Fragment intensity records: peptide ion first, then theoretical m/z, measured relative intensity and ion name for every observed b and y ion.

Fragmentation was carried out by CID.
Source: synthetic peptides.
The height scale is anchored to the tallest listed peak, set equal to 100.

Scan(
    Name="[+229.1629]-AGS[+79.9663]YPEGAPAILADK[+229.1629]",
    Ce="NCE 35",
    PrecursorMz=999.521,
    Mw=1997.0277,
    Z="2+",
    mz=[301.207, 358.229, 376.276, 491.303, 525.227, 562.340, 655.880, 675.424, 688.290, 785.343, 788.508, 820.910, 859.545, 914.386, 956.598, 971.407, 1027.635, 1042.444, 1084.656, 1139.497, 1210.534, 1213.699, 1310.752, 1323.618, 1436.702, 1473.815, 1507.740, 1622.766, 1640.813, 1697.835],
    i=[5, 9, 65, 10, 2, 37, 1, 28, 2, 1, 12, 4, 12, 17, 80, 10, 10, 27, 43, 18, 4, 4, 100, 8, 6, 47, 4, 24, 3, 1],
    label=["b1", "b2", "y1", "y2", "b3", "y3", "y11 2+", "y4", "b4", "b5", "y5", "y13 2+", "y6", "b6", "y7", "b7", "y8", "b8", "y9", "b9", "b10", "y10", "y11", "b11", "b12", "y12", "b13", "b14", "y13", "y14"]
)

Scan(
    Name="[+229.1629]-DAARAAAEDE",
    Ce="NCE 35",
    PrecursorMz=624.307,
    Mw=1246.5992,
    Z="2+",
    mz=[263.087, 345.197, 357.708, 393.227, 416.234, 428.746, 463.167, 487.271, 493.267, 550.780, 643.372, 761.342, 785.447, 832.380, 856.484, 903.417, 985.526],
    i=[2, 7, 2, 3, 2, 5, 2, 2, 15, 100, 2, 1, 2, 1, 2, 9, 2],
    label=["y2", "b1", "b5 2+", "b6 2+", "b2", "b7 2+", "y4", "b3", "b8 2+", "b9 2+", "b4", "y7", "b6", "y8", "b7", "y9", "b8"]
)

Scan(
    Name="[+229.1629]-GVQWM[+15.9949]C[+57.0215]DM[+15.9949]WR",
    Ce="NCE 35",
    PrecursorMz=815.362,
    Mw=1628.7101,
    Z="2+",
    mz=[508.234, 514.319, 783.291, 1122.491],
    i=[3, 1, 100, 4],
    label=["y3", "b3", "y5", "b7"]
)

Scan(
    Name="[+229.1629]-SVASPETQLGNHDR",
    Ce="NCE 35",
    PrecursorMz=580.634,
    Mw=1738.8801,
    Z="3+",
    mz=[175.119, 214.106, 271.128, 290.146, 299.638, 317.202, 356.180, 416.271, 420.210, 427.205, 470.733, 487.308, 535.255, 541.248, 574.340, 598.269, 627.297, 662.816, 671.393, 711.353, 712.350, 725.878, 783.391, 800.435, 839.412, 901.483, 940.460, 1029.541, 1142.625],
    i=[12, 2, 3, 8, 6, 5, 12, 13, 9, 14, 31, 36, 17, 17, 95, 100, 9, 3, 11, 57, 25, 13, 44, 44, 15, 8, 11, 13, 2],
    label=["y1", "y3 2+", "y4 2+", "y2", "y5 2+", "b1", "y6 2+", "b2", "y7 2+", "y3", "y8 2+", "b3", "y9 2+", "y4", "b4", "y5", "y11 2+", "y12 2+", "b5", "y6", "y13 2+", "b12 2+", "b13 2+", "b6", "y7", "b7", "y8", "b8", "b9"]
)

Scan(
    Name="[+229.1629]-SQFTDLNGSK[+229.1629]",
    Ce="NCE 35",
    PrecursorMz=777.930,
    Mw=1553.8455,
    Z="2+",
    mz=[317.202, 376.276, 445.261, 463.308, 520.329, 592.329, 634.372, 693.377, 747.456, 808.404, 862.483, 921.488, 963.531, 1035.531, 1110.599, 1179.584, 1238.658],
    i=[3, 10, 10, 3, 10, 10, 17, 7, 100, 72, 10, 10, 14, 10, 14, 7, 7],
    label=["b1", "y1", "b2", "y2", "y3", "b3", "y4", "b4", "y5", "b5", "y6", "b6", "y7", "b7", "y8", "b9", "y9"]
)

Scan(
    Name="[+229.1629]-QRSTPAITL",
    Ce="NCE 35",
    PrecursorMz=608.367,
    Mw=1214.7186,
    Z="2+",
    mz=[233.150, 358.229, 400.235, 435.753, 492.295, 514.330, 542.819, 601.362, 702.410, 858.504, 870.500, 983.584, 1084.631],
    i=[13, 2, 2, 35, 63, 10, 100, 2, 10, 2, 21, 33, 2],
    label=["y2", "b1", "b5 2+", "b6 2+", "b7 2+", "b2", "b8 2+", "b3", "b4", "y8", "b6", "b7", "b8"]
)

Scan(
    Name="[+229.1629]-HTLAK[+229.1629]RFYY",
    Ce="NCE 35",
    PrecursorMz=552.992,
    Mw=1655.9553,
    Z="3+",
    mz=[182.081, 234.642, 291.184, 326.703, 345.145, 367.229, 468.277, 492.213, 503.290, 505.332, 538.808, 581.361, 583.382, 595.350, 645.874, 648.314, 652.398, 738.448, 1005.572, 1076.609, 1189.693, 1290.741],
    i=[13, 2, 5, 4, 29, 23, 20, 7, 25, 37, 98, 13, 13, 18, 100, 55, 12, 12, 1, 1, 1, 1],
    label=["y1", "b2 2+", "b3 2+", "b4 2+", "y2", "b1", "b2", "y3", "y5 2+", "b5 2+", "y6 2+", "b3", "b6 2+", "y7 2+", "y8 2+", "y4", "b4", "b8 2+", "y5", "y6", "y7", "y8"]
)

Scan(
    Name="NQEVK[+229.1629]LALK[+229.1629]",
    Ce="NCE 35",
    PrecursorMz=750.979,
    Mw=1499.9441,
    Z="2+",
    mz=[243.109, 372.151, 376.276, 471.220, 489.360, 506.803, 515.873, 560.397, 563.345, 565.407, 629.929, 673.481, 693.958, 828.478, 941.562, 1012.599, 1030.739, 1125.683, 1129.807, 1258.850],
    i=[8, 20, 100, 12, 68, 2, 34, 86, 6, 98, 96, 90, 68, 56, 64, 52, 54, 64, 8, 8],
    label=["b2", "b3", "y1", "b4", "y2", "b7 2+", "y5 2+", "y3", "b8 2+", "y6 2+", "y7 2+", "y4", "y8 2+", "b5", "b6", "b7", "y5", "b8", "y6", "y7"]
)

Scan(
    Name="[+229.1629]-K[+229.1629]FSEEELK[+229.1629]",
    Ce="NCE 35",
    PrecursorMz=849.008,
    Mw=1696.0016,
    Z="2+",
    mz=[376.276, 475.789, 489.360, 540.310, 587.428, 604.832, 618.402, 661.374, 734.497, 747.445, 821.529, 876.488, 950.571, 963.520, 1079.614, 1110.588, 1208.656, 1321.740],
    i=[48, 4, 64, 5, 64, 21, 54, 7, 38, 46, 14, 14, 39, 33, 52, 81, 100, 55],
    label=["y1", "b4 2+", "y2", "b5 2+", "b1", "b6 2+", "y3", "b7 2+", "b2", "y4", "b3", "y5", "b4", "y6", "b5", "y7", "b6", "b7"]
)

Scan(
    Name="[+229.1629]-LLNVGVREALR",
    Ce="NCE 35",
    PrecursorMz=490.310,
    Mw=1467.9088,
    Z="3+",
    mz=[175.119, 288.203, 343.254, 359.240, 372.230, 400.741, 450.275, 456.338, 491.324, 507.296, 555.845, 563.838, 570.381, 591.364, 647.906, 669.450, 726.471, 825.540, 1181.720],
    i=[28, 4, 24, 30, 2, 2, 9, 24, 2, 4, 28, 11, 100, 65, 87, 17, 48, 9, 2],
    label=["y1", "y2", "b1", "y3", "y6 2+", "y7 2+", "y8 2+", "b2", "b7 2+", "y9 2+", "b8 2+", "y10 2+", "b3", "b9 2+", "b10 2+", "b4", "b5", "b6", "b9"]
)

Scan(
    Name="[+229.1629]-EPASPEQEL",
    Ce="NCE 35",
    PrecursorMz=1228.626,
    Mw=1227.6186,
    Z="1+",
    mz=[359.213, 389.203, 456.266, 527.303, 614.335, 615.298, 702.330, 711.387, 840.430, 870.420, 968.489, 1097.531],
    i=[9, 2, 4, 15, 46, 29, 12, 3, 34, 100, 30, 68],
    label=["b1", "y3", "b2", "b3", "b4", "y5", "y6", "b5", "b6", "y8", "b7", "b8"]
)

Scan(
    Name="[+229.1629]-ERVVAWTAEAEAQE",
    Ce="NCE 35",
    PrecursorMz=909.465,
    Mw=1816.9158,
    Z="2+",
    mz=[347.156, 359.213, 515.314, 536.311, 547.236, 571.830, 614.382, 636.351, 671.869, 676.278, 713.451, 730.362, 736.391, 747.316, 771.909, 784.488, 835.939, 848.363, 970.567, 1034.443, 1071.615, 1142.652, 1271.695, 1342.732, 1459.718, 1471.774, 1542.811],
    i=[2, 2, 4, 4, 2, 8, 4, 41, 37, 2, 12, 2, 100, 2, 70, 13, 67, 3, 19, 2, 8, 11, 18, 12, 3, 18, 15],
    label=["y3", "b1", "b2", "b7 2+", "y5", "b8 2+", "b3", "b9 2+", "b10 2+", "y6", "b4", "y13 2+", "b11 2+", "y7", "b12 2+", "b5", "b13 2+", "y8", "b6", "y9", "b7", "b8", "b9", "b10", "y13", "b11", "b12"]
)

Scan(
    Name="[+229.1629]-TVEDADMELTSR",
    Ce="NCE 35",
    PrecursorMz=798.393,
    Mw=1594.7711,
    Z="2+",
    mz=[331.218, 363.199, 430.286, 476.283, 559.329, 605.325, 674.356, 736.366, 745.393, 851.393, 860.420, 922.430, 991.460, 1037.457, 1120.503, 1166.499, 1233.587, 1265.568, 1334.635, 1421.667],
    i=[10, 2, 9, 26, 19, 4, 85, 100, 13, 5, 85, 79, 8, 18, 31, 17, 11, 15, 2, 5],
    label=["b1", "y3", "b2", "y4", "b3", "y5", "b4", "y6", "b5", "y7", "b6", "y8", "b7", "y9", "b8", "y10", "b9", "y11", "b10", "b11"]
)